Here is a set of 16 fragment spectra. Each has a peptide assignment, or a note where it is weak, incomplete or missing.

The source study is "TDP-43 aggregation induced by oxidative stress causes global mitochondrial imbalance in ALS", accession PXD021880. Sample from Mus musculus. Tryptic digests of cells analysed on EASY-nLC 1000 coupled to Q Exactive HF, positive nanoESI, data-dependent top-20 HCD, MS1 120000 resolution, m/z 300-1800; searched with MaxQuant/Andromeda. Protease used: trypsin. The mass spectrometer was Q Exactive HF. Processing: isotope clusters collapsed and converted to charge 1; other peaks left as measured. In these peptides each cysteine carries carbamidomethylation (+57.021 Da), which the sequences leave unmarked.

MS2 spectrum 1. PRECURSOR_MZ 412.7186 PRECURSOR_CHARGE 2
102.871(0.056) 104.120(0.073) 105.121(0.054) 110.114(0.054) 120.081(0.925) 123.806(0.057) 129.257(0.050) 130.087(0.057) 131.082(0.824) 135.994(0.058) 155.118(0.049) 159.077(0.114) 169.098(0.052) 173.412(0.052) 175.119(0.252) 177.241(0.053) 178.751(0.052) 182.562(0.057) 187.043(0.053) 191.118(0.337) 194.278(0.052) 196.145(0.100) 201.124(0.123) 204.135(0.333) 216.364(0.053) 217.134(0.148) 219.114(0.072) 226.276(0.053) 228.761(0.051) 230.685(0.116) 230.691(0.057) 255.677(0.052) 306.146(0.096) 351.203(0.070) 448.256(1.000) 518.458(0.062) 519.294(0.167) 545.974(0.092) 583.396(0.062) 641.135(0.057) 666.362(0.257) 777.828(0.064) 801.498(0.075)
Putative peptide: SAFAPFGK
Confidence: strong, 85%
Alternatives: -
Mods: none; Matched intensity: 66%; Bond coverage: 5 of 7; Source protein: Nucleolysin TIAR (Tial1, P70318); Protein positions: 132-139
Explained peaks: 204.135 [y2] | 351.203 [y3] | 448.256 [y4] | 519.294 [y5] | 666.362 [y6] | 159.077 [b2] | 306.146 [b3] | 130.087 [y1-NH3] | 131.082 [a2] | 169.098 [internal AP] | 191.118 [internal AF-CO] | 219.114 [internal AF] | 120.081 [imm F]

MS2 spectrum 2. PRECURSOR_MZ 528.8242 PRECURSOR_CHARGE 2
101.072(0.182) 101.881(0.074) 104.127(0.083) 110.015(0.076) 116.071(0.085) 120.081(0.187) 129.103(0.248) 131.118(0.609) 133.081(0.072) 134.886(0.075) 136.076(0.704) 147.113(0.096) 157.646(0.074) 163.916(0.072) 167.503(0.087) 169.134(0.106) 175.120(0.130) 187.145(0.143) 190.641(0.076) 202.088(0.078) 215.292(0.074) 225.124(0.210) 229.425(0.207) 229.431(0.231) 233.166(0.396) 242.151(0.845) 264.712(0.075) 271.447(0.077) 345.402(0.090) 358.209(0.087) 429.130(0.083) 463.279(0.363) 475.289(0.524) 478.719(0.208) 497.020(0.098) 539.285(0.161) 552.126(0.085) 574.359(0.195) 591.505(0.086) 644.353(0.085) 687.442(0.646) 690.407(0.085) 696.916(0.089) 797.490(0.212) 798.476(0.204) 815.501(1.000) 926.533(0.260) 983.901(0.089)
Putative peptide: IQQLVNTLK
Confidence: strong, 95%
Alternatives: -
Mods: none; Matched intensity: 50%; Bond coverage: 5 of 8; Source protein: Disco interacting protein 2 homolog C (Dip2c, E9PWR4); Protein positions: 258-266
Explained peaks: 147.113 [y1] | 475.289 [y4] | 574.359 [y5] | 687.442 [y6] | 815.501 [y7] | 242.151 [b2] | 129.103 [y1-H2O] | 797.490 [y7-H2O] | 798.476 [y7-NH3] | 926.533 [y8-NH3] | 463.279 [y8-H2O++] | 225.124 [b2-NH3] | 101.072 [imm Q]

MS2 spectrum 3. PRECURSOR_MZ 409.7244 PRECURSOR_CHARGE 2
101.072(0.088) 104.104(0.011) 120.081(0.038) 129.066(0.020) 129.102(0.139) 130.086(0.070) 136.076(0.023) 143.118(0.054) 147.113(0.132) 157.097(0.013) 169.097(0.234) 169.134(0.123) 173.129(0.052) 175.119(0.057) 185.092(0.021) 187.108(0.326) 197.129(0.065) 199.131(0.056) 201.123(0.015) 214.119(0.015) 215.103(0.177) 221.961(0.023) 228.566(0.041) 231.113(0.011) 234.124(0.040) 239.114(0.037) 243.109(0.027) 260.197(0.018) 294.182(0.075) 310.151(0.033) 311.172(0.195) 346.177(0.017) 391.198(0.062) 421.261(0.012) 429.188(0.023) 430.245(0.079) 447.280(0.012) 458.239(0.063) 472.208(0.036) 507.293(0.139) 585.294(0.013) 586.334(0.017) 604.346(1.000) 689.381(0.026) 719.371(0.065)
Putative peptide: VDPVNFK
Confidence: strong, 90%
Alternatives: -
Mods: none; Matched intensity: 71%; Bond coverage: 5 of 6
Explained peaks: 147.113 [y1] | 294.182 [y2] | 507.293 [y4] | 604.346 [y5] | 719.371 [y6] | 215.103 [b2] | 129.102 [y1-H2O] | 130.086 [y1-NH3] | 391.198 [y3-NH3] | 187.108 [a2] | 169.134 [internal PV-CO] | 197.129 [internal PV] | 214.119 [internal VN] | 311.172 [internal PVN] | 458.239 [internal PVNF] | 120.081 [imm F]

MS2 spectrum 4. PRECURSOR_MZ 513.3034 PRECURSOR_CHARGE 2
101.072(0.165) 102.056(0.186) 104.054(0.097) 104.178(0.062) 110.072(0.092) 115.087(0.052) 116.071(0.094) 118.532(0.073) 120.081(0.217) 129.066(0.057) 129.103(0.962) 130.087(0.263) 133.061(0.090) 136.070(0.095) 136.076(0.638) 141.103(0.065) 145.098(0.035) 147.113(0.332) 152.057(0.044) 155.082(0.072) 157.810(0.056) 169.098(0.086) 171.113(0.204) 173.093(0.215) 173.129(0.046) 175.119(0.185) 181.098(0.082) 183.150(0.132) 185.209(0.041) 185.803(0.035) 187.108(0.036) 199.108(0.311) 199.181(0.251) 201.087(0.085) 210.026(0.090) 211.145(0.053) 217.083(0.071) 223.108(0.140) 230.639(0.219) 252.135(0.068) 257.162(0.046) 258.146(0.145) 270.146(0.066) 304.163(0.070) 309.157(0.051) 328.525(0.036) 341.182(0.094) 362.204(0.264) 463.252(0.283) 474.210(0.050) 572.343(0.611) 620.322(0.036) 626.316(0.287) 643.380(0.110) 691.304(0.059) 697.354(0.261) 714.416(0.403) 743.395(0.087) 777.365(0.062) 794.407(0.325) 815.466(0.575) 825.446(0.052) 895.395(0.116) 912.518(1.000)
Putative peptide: no confident match

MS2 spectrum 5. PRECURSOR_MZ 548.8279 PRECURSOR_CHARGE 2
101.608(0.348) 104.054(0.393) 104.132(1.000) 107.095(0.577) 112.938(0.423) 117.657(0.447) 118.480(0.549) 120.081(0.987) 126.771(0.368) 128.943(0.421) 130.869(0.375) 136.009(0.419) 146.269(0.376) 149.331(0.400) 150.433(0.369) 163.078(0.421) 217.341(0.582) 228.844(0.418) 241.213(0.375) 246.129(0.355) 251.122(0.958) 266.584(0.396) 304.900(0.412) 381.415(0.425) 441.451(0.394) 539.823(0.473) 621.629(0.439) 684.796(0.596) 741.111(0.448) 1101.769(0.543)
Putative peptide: not identified

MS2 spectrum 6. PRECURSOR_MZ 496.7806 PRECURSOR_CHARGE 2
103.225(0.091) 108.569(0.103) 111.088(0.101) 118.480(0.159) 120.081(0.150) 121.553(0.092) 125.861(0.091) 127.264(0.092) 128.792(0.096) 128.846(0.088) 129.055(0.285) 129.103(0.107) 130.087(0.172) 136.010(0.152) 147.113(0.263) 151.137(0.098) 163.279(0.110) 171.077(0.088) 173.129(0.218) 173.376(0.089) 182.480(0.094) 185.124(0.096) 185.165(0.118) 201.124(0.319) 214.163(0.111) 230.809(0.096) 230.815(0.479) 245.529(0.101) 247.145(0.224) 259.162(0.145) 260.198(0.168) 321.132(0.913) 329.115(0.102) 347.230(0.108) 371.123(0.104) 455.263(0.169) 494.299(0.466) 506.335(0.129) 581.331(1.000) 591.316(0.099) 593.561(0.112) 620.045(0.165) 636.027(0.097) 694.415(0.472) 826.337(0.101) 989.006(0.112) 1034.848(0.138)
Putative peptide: unassigned

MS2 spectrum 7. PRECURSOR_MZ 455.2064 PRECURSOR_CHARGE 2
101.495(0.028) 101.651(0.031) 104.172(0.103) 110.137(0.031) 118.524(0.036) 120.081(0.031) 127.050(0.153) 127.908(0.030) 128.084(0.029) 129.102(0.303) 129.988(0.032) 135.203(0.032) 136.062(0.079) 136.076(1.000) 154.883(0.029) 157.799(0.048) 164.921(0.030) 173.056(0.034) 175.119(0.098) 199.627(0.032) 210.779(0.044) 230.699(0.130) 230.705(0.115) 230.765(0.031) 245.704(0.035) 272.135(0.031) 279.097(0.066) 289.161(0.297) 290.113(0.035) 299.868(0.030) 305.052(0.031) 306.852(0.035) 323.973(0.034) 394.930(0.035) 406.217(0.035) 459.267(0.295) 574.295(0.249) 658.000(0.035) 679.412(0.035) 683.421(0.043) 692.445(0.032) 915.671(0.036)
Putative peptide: GDYDGIGGR
Confidence: moderate, 80%
Alternatives: -
Explained peaks: 175.119 [y1] | 289.161 [y3] | 459.267 [y5] | 574.295 [y6] | 173.056 [b2] | 272.135 [y3-NH3] | 279.097 [internal DY] | 136.076 [imm Y]

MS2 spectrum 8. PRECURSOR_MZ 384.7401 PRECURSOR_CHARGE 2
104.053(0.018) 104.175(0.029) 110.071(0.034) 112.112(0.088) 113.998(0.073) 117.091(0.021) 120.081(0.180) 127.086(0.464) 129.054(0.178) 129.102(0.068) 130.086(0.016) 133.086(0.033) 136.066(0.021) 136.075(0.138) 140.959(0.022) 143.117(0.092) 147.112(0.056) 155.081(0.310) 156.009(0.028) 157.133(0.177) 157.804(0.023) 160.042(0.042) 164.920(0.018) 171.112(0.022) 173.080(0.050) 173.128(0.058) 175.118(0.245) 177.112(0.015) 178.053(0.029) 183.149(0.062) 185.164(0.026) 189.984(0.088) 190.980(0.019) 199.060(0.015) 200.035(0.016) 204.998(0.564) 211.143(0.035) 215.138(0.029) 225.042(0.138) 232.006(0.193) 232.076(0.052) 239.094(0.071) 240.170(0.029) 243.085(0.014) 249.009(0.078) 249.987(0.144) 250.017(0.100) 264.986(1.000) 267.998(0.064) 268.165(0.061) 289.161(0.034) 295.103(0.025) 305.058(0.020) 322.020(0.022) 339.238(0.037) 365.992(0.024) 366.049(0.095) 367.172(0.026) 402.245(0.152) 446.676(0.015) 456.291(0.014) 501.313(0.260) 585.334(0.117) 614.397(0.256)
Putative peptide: GPLVINR
Confidence: weak, 55%
Alternatives: -
Explained peaks: 175.118 [y1] | 289.161 [y2] | 402.245 [y3] | 501.313 [y4] | 614.397 [y5] | 155.081 [b2] | 268.165 [b3] | 127.086 [a2] | 240.170 [a3]

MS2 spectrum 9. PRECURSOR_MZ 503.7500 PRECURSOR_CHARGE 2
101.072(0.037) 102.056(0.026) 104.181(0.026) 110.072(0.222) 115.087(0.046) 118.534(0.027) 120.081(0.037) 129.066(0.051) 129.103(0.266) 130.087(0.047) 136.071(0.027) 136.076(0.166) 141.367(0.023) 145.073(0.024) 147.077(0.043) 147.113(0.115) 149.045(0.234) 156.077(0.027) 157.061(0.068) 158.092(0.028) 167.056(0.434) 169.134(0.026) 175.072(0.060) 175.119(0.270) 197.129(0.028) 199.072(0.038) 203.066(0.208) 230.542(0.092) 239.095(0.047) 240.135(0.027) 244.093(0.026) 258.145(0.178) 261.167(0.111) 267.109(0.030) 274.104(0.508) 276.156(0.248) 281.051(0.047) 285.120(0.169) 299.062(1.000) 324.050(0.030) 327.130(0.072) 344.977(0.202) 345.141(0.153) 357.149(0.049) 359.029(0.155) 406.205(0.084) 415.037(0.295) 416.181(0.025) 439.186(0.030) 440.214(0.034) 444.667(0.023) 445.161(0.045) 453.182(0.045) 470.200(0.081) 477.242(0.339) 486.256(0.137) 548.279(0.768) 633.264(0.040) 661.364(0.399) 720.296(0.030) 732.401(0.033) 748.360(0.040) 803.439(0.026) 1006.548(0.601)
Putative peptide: no reliable match

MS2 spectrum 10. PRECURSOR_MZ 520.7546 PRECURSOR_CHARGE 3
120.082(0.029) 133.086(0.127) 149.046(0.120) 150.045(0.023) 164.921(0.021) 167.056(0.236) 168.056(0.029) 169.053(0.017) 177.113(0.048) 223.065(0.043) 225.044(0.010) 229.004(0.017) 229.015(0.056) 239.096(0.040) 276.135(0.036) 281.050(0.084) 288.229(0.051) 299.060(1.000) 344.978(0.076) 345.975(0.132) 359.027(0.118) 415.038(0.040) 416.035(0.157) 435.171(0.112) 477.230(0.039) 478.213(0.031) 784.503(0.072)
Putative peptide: none found

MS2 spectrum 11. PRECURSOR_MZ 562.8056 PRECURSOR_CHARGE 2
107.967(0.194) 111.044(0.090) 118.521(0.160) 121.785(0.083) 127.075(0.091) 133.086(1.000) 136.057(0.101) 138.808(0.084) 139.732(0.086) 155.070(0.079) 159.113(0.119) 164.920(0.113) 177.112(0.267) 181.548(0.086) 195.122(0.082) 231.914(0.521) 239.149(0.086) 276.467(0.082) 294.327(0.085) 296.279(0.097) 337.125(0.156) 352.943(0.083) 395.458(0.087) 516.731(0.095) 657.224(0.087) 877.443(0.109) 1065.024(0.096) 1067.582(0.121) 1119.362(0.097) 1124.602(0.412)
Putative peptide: unassigned

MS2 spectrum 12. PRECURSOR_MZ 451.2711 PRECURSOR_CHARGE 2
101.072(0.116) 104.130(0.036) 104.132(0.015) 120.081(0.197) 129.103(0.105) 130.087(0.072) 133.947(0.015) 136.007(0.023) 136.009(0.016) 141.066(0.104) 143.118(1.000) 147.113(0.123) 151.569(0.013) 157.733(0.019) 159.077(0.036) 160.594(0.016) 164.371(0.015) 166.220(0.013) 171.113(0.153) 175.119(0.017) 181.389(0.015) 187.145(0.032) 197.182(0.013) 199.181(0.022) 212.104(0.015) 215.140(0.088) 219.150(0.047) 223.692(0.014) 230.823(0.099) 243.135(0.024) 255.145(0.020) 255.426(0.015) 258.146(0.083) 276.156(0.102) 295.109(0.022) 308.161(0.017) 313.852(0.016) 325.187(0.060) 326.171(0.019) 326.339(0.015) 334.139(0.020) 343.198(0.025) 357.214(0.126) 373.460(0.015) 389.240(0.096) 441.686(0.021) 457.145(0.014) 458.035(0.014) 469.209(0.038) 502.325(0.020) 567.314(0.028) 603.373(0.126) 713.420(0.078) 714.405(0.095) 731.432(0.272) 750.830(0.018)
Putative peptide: GIQTLLEK
Confidence: strong, 95%
Alternatives: -
Mods: none; Matched intensity: 73%; Bond coverage: 6 of 7; Source protein: Pumilio homolog 3 (Pum3, Q8BKS9); Protein positions: 637-644
Explained peaks: 147.113 [y1] | 276.156 [y2] | 389.240 [y3] | 502.325 [y4] | 603.373 [y5] | 731.432 [y6] | 171.113 [b2] | 129.103 [y1-H2O] | 130.087 [y1-NH3] | 258.146 [y2-H2O] | 713.420 [y6-H2O] | 714.405 [y6-NH3] | 357.214 [y6-H2O++] | 143.118 [a2] | 187.145 [internal TL-CO] | 215.140 [internal TL] | 243.135 [internal LE] | 325.187 [internal IQT-H2O] | 343.198 [internal IQT] | 101.072 [imm Q]

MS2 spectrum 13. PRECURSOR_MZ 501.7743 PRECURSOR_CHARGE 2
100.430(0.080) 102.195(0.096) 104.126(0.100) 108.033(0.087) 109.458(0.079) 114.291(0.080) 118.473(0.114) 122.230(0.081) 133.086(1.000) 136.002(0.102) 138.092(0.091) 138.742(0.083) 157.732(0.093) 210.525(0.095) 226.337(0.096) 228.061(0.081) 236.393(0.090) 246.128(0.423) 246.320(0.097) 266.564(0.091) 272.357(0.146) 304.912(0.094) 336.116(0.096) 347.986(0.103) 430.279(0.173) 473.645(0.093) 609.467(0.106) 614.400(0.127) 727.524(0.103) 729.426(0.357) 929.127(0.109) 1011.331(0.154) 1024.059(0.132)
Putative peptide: CLDALAALR
Confidence: moderate, 80%
Alternatives: -
Explained peaks: 430.279 [y4] | 614.400 [y6] | 729.426 [y7] | 246.128 [a2]

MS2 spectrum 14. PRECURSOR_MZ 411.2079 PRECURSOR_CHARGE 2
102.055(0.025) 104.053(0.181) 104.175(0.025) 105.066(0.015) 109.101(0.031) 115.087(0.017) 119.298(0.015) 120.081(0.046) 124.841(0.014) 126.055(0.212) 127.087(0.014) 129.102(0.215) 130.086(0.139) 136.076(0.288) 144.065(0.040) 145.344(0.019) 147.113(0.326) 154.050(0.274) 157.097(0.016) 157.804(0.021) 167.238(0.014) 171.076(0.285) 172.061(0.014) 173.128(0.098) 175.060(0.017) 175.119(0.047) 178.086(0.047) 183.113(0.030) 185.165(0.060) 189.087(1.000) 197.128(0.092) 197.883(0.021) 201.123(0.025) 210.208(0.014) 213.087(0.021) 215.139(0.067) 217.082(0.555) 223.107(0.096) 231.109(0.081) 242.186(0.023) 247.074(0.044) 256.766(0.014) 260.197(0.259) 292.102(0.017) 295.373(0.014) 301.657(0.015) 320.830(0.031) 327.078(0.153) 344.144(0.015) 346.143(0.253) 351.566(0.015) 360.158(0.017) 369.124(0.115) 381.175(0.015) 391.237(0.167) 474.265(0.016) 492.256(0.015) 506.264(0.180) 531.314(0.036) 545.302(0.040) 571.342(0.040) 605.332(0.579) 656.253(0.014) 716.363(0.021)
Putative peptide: SEVDMLK
Confidence: strong, 90%
Alternatives: -
Mods: none; Matched intensity: 60%; Bond coverage: 5 of 6; Source protein: Annexin A2 (Anxa2, P07356); Protein positions: 296-302
Explained peaks: 147.113 [y1] | 260.197 [y2] | 391.237 [y3] | 506.264 [y4] | 605.332 [y5] | 217.082 [b2] | 129.102 [y1-H2O] | 130.086 [y1-NH3] | 242.186 [y2-H2O] | 716.363 [y6-H2O] | 189.087 [a2] | 247.074 [internal DM] | 344.144 [internal EVD] | 346.143 [internal VDM] | 360.158 [internal DML] | 102.055 [imm E] | 104.053 [imm M]

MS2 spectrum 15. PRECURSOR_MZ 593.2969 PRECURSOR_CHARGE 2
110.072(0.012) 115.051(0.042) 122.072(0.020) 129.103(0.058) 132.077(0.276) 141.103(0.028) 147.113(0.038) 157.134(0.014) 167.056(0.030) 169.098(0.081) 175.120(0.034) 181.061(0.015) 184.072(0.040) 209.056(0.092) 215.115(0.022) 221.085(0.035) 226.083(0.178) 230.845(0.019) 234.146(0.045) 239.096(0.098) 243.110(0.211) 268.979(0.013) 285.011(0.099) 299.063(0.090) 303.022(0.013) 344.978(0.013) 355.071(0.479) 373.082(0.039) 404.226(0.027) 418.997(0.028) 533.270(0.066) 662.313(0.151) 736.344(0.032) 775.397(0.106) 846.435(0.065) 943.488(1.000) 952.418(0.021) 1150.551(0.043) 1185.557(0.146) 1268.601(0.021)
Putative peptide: GGQPREDTTPK
Confidence: very weak, 30%
Alternatives: -
Explained peaks: 147.113 [y1] | 846.435 [y7] | 943.488 [y8] | 115.051 [b2] | 243.110 [b3] | 129.103 [y1-H2O] | 226.083 [b3-NH3] | 215.115 [a3]

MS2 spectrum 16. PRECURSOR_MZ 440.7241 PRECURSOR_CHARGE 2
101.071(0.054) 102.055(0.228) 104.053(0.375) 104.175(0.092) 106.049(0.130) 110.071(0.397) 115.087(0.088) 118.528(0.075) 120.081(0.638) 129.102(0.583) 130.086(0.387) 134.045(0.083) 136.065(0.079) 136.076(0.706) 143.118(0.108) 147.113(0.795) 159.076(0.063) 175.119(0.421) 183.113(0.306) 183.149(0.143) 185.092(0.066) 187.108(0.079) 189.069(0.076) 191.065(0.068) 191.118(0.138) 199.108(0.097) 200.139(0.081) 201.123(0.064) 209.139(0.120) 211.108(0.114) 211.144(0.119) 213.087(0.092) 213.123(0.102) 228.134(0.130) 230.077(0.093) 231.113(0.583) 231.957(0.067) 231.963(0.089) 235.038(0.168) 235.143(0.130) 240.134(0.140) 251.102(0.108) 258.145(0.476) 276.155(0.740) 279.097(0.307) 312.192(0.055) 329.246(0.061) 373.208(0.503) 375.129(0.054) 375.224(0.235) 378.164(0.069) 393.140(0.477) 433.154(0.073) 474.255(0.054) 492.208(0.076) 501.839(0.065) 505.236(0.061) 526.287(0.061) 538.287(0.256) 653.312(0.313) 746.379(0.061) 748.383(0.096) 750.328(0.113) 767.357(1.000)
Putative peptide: INDYVEK
Confidence: strong, 95%
Alternatives: -
Mods: none; Matched intensity: 50%; Bond coverage: 6 of 6; Source protein: Alpha-1-antiproteinase (SERPINA1, P34955); Protein positions: 179-185
Explained peaks: 147.113 [y1] | 276.155 [y2] | 375.224 [y3] | 538.287 [y4] | 653.312 [y5] | 767.357 [y6] | 228.134 [b2] | 129.102 [y1-H2O] | 130.086 [y1-NH3] | 258.145 [y2-H2O] | 750.328 [y6-NH3] | 211.108 [b2-NH3] | 200.139 [a2] | 378.164 [internal DYV] | 393.140 [internal NDY] | 492.208 [internal NDYV] | 102.055 [imm E] | 136.076 [imm Y]